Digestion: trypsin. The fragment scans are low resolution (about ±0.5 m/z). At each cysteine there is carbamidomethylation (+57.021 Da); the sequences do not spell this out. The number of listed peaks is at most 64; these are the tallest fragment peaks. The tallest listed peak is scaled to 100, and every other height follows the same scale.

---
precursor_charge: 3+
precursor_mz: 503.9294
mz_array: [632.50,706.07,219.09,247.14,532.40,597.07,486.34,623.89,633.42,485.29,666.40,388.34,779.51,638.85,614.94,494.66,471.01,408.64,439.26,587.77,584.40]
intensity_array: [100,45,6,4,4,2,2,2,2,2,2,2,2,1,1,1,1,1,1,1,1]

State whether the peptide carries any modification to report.
The answer is no.

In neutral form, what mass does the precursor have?
It comes to 1508.766 Da, via (m/z − 1.00728) × 3.

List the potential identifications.
- VFAEHFLNLYEK | near certain, 99%

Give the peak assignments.
219.09 a2, 247.14 b2, 532.40 y8++, 597.07 y9++, 632.50 y10++, 706.07 y11++, 779.51 y6

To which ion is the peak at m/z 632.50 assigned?
m/z: 632.50 | Ion: y10++ | Description: the last 10 residues (AEHFLNLYEK), charge 2+

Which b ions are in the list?
b2.